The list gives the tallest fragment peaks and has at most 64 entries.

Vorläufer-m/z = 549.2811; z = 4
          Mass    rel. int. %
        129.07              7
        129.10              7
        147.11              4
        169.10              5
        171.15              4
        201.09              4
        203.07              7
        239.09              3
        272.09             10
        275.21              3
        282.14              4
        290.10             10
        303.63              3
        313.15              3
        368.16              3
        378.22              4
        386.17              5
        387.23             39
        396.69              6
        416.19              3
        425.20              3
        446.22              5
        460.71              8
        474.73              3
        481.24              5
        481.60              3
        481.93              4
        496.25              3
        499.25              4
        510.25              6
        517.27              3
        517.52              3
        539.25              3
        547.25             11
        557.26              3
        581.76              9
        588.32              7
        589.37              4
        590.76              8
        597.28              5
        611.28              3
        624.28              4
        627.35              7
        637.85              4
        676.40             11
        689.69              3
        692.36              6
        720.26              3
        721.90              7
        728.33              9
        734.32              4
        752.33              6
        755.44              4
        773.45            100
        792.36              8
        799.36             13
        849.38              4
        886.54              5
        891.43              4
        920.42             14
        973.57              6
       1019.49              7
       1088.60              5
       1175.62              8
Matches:
#1 AGPSQHSSPAVSDSLPSNSLKK 99%
Mods: none; Chemical formula: C92H152N28O34; Precursor mass error: -3.3 ppm; Share of listed intensity explained: 74%
Labelled peaks: b2 (129.07), y1-H2O (129.10), y1 (147.11), internal-PA (169.10), internal-SD (203.07), internal-SDS-H2O (272.09), y2 (275.21), internal-SDS (290.10), b4 (313.15), b8-NH3(2+) (368.16), y7-H2O(2+) (378.22), internal-PSNS (386.17), y7(2+) (387.23), b9-H2O(2+) (416.19), b9(2+) (425.20), b10(2+) (460.71), y14(3+) (481.60), y14(3+) 13C (481.93), internal-PSNSL (499.25), b11(2+) (510.25), y20(4+) (517.27), y20(4+) 13C (517.52), internal-PAVSDS (557.26), y11(2+) (588.32), y5 (589.37), b13(2+) (611.28), internal-PSQHSS (624.28), internal-PSNSLK (627.35), y12(2+) (637.85), y6 (676.40), y14(2+) (721.90), b8-H2O (734.32), b8 (752.33), y7-H2O (755.44), y7 (773.45), b9 (849.38), y8 (886.54), b10 (920.42), y9 (973.57), b11 (1019.49), y10 (1088.60), y11 (1175.62)

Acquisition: Derived from Homo sapiens. The proteins were cleaved with trypsin. Precursors were fragmented using HCD.